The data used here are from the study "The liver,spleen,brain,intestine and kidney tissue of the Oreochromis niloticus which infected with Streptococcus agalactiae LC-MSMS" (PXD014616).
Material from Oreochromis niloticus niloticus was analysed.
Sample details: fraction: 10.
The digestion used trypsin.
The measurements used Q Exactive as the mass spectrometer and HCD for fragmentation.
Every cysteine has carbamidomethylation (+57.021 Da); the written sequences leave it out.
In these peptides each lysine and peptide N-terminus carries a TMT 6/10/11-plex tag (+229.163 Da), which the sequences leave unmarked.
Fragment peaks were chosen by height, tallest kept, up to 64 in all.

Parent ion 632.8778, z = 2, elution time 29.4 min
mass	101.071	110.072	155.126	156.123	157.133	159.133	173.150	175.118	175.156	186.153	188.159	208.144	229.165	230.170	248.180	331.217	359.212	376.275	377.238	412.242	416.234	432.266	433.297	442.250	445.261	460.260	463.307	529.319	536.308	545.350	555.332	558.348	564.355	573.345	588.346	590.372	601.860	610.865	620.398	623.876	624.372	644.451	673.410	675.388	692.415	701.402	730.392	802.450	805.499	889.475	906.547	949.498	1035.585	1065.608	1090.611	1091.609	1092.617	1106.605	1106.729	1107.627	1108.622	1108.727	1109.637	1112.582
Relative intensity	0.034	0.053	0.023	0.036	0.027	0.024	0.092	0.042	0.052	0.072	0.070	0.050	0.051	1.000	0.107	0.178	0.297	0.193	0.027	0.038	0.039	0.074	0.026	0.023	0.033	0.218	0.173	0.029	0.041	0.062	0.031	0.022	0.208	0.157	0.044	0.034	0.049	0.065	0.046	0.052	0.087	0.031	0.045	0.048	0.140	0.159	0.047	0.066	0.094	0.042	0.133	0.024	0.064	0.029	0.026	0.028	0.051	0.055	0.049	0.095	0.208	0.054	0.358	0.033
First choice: ETLQTSK (tentative) or ETIQTSK (tentative)
Neutral mass: 1263.741 Da
Peak identities for the leading candidate:
immonium Q: 101.071
cleaved tag: 230.170
a1+: 331.217
b1+: 359.212
y1+: 376.275
a2+: 432.266
b2-H2O+: 442.250
y6-NH3++: 445.261
b2+: 460.260
y2+: 463.307
a3+: 545.350
b3-H2O+: 555.332
y3+: 564.355
b3+: 573.345
p-H2O++: 623.876
p-NH3++: 624.372
a4+: 673.410
y4-NH3+: 675.388
y4+: 692.415
b4+: 701.402
b5+: 802.450
y5+: 805.499
b6+: 889.475
y6+: 906.547